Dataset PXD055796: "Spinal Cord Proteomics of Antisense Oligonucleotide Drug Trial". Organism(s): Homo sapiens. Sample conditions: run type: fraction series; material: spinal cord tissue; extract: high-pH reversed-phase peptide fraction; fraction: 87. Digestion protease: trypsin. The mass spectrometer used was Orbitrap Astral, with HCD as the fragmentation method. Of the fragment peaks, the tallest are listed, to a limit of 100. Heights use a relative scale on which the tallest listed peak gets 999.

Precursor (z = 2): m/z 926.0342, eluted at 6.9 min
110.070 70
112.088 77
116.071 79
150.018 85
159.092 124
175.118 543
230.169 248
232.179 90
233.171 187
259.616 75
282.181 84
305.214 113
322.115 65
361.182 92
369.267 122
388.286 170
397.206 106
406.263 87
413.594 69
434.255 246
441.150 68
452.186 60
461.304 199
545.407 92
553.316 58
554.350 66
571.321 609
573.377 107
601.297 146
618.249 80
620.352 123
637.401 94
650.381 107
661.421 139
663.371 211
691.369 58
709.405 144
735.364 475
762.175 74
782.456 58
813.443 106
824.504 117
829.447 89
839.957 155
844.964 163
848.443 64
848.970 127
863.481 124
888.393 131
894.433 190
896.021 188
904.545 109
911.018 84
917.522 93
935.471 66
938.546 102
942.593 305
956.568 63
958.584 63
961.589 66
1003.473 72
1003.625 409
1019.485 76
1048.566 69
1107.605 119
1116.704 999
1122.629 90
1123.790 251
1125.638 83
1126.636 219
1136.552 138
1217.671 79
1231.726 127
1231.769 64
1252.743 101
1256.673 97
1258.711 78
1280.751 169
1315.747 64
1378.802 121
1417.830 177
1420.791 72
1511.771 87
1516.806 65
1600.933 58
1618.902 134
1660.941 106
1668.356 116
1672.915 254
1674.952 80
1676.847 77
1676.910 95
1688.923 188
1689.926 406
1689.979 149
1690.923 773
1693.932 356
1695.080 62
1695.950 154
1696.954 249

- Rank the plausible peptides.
  [TMTpro]-EWDLK[TMTpro]PIADR
Confidence in the match: secure, 99%

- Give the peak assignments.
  {"imm R-NH3": 112.088, "imm W": 159.092, "y(1)": 175.118, "internal PIA": 282.181, "tag ion": 305.214, "y(3)": 361.182, "internal PIAD": 397.206, "a(1)": 406.263, "b(1)": 434.255, "y(5)-H2O": 553.316, "y(5)": 571.321, "internal DLK[TMTpro]": 661.421, "y(9)++": 709.405, "b(3)": 735.364, "b(4)": 848.443, "prec-NH3++": 917.522, "y(6)": 1003.625, "y(7)": 1116.704, "y(8)": 1231.726, "b(5)": 1280.751, "y(9)": 1417.830}

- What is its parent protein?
  Delta-1-pyrroline-5-carboxylate dehydrogenase, mitochondrial (ALDH4A1, P30038), residues 115 to 124.

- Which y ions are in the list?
  y1, y3, y5, y6, y7, y8 and y9.

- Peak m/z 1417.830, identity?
  The signal at m/z 1417.830 corresponds to y(9), namely the last 9 residues (WDLKPIADR), charge 1+.

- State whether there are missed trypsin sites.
  It has none.